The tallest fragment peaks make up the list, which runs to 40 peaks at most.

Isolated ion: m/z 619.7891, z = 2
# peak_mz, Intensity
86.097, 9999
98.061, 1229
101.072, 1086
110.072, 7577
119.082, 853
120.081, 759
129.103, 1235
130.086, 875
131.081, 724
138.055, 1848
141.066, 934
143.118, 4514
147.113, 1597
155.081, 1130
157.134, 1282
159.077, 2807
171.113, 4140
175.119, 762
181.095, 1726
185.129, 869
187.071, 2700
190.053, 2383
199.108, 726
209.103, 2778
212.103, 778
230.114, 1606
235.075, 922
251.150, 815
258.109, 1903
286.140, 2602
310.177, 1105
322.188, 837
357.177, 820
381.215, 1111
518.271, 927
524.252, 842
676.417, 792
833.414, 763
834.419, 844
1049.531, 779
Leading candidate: [+42.0106]-M[+15.9949]EEDLFQLR
Reliability: 0.90
Theoretical neutral mass: 1237.5649 Da | Error: -1.0 ppm | Bond coverage: 3 of 8 | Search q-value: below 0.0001 | From protein: Synaptic vesicle 2-related protein (SVOP, A0ABI8AD75) | Protein's organism: Felis catus | Observed mass: 1237.564 Da | Order taken from the database: E2-D4, L5-L8
Identified fragments:
86.097  imm(L/I)
101.072  imm(Q)
120.081  imm(F)
175.119  y(1)
190.053  b(1)
676.417  y(5)
1049.531  y(8)
Apparently also in the isolation window: VADALTQAVAHM[+15.9949]DDLPTAM[+15.9949]SALSDLHAYK/5 at m/z 618.30, with y(1) 147.113, b(2) 171.113, b(3) 286.140, y(2) 310.177, b(4) 357.177, y(3) 381.215, y(4) 518.271, y(7) 833.414

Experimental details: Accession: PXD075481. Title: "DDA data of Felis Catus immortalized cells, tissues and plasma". In terms of species, the sample is from Felis catus. Sample conditions: material: brain tissue; health: healthy. Peptides were produced with trypsin as the protease. The spectra come from Q Exactive HF, and fragmentation was by HCD.